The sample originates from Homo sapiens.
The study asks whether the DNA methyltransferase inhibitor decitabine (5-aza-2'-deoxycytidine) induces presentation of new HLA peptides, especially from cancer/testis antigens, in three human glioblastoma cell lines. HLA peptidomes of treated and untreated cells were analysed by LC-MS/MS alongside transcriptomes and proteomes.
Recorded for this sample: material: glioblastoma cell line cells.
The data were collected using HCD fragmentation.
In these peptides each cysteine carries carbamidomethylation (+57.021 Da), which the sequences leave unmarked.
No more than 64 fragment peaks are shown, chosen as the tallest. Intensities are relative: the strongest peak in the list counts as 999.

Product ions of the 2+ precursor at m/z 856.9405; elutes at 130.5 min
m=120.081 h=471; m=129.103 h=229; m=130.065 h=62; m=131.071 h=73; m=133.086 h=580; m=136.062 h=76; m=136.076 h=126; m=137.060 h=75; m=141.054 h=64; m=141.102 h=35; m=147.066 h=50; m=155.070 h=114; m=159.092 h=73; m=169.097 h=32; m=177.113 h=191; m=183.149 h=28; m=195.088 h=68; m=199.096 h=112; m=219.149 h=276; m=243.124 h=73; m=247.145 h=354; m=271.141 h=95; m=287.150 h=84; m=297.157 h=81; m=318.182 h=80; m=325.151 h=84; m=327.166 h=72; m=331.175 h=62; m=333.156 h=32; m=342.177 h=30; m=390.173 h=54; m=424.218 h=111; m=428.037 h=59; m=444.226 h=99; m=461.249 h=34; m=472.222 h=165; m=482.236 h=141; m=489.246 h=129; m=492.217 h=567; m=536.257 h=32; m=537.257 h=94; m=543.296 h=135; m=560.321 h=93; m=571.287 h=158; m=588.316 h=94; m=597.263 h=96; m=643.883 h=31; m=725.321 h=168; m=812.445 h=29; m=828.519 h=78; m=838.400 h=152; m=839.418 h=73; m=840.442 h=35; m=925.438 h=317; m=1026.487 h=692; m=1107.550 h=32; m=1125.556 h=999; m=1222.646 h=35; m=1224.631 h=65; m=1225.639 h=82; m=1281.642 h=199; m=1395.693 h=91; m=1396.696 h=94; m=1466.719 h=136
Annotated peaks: 1125.556: y_10 | 1026.487: y_9 | 492.217: int(DRYG) | 120.081: imm. F | 247.145: b_2 | 925.438: y_8 | 219.149: a_2 | 1281.642: y_12 | 725.321: y_6 | 472.222: b_5-NH3 | 571.287: b_6-NH3 | 838.400: y_7 | 482.236: y_4 | 1466.719: y_14 | 489.246: b_5 | 136.076: imm. Y | 597.263: y_5 | 271.141: int(NGV) | 588.316: b_6 | 1396.696: y_13 M+1 | 560.321: a_6 | 1395.693: y_13 | 1225.639: y_11 M+1 | 318.182: b_3 | 1224.631: y_11 | 461.249: a_5 | 1107.550: y_10-H2O | 333.156: int(FAN) | 342.177: int(ANGV)
Candidate sequences:
1. VFANGVVTSIQDRYGS: high
Monoisotopic mass: 1711.8529 Da
Intensity explained: 65%
Bonds covered: 11 of 15
Precursor neutral mass: 1711.866 Da
Order not fixed by the main ion series: V1-F2, R13-S16